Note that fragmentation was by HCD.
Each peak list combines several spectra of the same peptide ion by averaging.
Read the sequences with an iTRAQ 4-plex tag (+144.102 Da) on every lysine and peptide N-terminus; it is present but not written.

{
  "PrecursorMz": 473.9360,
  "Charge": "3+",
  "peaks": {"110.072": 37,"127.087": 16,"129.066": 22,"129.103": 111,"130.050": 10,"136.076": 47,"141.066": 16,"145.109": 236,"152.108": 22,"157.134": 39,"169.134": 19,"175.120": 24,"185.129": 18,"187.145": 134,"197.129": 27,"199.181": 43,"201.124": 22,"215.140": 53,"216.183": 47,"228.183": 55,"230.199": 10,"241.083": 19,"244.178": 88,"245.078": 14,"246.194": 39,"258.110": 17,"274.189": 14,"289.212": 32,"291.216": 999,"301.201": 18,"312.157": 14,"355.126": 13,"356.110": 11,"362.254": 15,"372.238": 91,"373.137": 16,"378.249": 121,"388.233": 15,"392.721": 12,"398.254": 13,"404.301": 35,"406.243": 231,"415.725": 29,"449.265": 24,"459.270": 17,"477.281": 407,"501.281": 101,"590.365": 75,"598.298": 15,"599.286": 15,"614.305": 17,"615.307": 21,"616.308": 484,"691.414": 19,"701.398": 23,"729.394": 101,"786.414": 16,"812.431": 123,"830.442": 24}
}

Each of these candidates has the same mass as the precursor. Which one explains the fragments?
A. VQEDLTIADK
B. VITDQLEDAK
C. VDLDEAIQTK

Candidate A. Series b and y, matched ions: 11 for A, 5 for B and 2 for C.

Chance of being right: 0.99
Marked peaks: 145.109 is whole tag, 157.134 is int(IA-CO), 185.129 is int(IA), 187.145 is int(LT-CO), 197.129 is int(LT-H2O), 215.140 is int(LT), 216.183 is a1, 244.178 is b1, 245.078 is int(ED), 258.110 is int(QE), 274.189 is y1-NH3, 291.216 is y1, 355.126 is int(QED-H2O), 372.238 is b2, 373.137 is int(QED), 388.233 is y2-H2O, 406.243 is y2, 459.270 is y3-H2O, 477.281 is y3, 501.281 is b3, 590.365 is y4, 598.298 is b4-H2O, 599.286 is b4-NH3, 616.308 is b4, 691.414 is y5, 701.398 is a5, 729.394 is b5, 812.431 is b6-H2O, 830.442 is b6